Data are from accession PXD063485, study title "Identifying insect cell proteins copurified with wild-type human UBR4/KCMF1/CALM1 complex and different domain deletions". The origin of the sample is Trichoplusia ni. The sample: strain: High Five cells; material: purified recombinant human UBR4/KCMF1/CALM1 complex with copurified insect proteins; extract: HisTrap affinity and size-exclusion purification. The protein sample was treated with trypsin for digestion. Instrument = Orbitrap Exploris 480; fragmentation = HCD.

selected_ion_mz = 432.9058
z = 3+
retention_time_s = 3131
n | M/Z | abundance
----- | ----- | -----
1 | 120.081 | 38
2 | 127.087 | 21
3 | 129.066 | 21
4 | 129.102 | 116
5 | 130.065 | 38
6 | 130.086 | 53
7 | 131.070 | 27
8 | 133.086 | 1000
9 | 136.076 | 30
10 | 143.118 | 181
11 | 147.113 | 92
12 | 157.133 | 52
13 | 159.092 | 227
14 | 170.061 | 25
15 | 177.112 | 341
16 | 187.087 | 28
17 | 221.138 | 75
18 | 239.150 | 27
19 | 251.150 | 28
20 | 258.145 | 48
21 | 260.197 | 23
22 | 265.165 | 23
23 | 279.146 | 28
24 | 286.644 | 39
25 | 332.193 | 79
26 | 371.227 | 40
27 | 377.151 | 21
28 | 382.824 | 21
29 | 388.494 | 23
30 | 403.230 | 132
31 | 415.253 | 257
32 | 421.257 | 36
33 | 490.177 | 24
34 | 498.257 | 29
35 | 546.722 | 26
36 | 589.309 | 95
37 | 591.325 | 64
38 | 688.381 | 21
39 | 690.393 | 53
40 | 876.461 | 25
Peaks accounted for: y_1-H2O at 129.102; y_1-NH3 at 130.086; a_1 at 143.118; y_1 at 147.113; immonium W at 159.092; y_2-NH3 at 258.145; y_5-NH3++ at 286.644; y_3 at 332.193; y_4 at 403.230; b_3 at 421.257; y_9-H2O++ at 498.257; y_5 at 589.309; b_5-H2O at 591.325; y_6 at 688.381; b_6-H2O at 690.393; y_8 at 876.461
ID: [Carbamidomethyl]-IIHTSVWAGQK 60% or IIH[Carbamidomethyl]TSVWAGQK 15% or something unlisted 25%
Neutral mass: 1295.696 Da